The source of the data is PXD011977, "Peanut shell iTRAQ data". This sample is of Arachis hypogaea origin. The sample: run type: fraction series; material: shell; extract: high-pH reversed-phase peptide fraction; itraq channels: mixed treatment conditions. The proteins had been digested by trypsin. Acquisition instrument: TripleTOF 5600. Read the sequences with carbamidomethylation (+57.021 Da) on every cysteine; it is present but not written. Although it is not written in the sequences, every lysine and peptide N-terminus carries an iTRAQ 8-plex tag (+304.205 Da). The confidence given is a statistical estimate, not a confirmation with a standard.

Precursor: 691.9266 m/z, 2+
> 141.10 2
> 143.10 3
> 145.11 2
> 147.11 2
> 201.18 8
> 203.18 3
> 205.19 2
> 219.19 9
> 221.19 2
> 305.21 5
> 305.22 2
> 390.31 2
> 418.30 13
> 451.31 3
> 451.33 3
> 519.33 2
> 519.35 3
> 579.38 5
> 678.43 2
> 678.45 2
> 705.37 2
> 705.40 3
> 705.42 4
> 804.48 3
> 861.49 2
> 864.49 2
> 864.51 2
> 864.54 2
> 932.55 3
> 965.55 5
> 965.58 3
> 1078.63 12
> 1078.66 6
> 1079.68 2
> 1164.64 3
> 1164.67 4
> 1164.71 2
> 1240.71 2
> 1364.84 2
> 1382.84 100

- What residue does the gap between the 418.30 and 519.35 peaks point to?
  The separation is 101.05, consistent with threonine (T) at residue mass 101.05.

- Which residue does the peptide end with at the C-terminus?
  K (lysine).

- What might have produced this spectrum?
  1) LTGEVGAK (99%)

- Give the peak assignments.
  a1 390.31 | b1 418.30 | y1 451.31 | b2 519.35 | y3 579.38 | y4 678.45 | b4 705.40 | b5 804.48 | b6 861.49 | y6 864.51 | b7 932.55 | y7 965.55 | p 1382.84

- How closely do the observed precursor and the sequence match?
  The mass error is -0.3 ppm, as the calculated m/z is 691.9268.